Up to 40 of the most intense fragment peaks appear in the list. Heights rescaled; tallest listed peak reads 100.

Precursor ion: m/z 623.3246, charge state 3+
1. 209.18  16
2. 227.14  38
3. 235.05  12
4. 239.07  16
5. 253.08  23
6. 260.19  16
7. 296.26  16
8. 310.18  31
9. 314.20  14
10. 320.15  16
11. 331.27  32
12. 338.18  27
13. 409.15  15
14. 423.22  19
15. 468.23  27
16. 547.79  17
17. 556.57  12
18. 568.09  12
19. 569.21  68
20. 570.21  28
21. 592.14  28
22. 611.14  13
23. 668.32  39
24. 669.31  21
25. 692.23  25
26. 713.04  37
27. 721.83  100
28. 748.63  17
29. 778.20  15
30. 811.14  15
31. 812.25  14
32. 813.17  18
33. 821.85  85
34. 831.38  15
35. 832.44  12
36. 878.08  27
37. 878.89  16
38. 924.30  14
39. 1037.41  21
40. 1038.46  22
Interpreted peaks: y2+ at 260.19, y3+ at 331.27, y4+ at 468.23, y5+ at 569.21, y6+ at 668.32, y7+ at 831.38, y12++ at 721.83, y13++ at 778.20, y14++ at 821.85, y15++ at 878.08, b2+ at 227.14, b3+ at 314.20, b9+ at 1037.41, b2-H2O+ at 209.18, b4-H2O+ at 409.15, b12-NH3++ or b12-H2O++ at 692.23, y5+ isotope at 570.21, y6+ isotope at 669.31
Call: ILSIHDDENYVTHALK
How sure: 0.99
Formula: C83H130N22O27; Monoisotopic mass: 1866.9476 Da; Mass error: +2.3 ppm; Matched intensity: 60%; Backbone bonds with an ion: 10 of 15; Protein: Transcriptional regulatory protein DegU (degU, P13800); Organism: Bacillus subtilis; Measured neutral mass: 1866.952 Da

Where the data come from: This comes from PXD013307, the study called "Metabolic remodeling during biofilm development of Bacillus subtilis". Species of origin: Bacillus subtilis subsp. subtilis NCIB 3610 = ATCC 6051 = DSM 10. Recorded for this sample: strain: NCIB 3610; material: pellicle biofilm cells; time: 32 h. The peptides come from proteins digested with trypsin. The experiment used HCD for fragmentation. Fragments were measured at unit resolution, so match them within 0.5 m/z.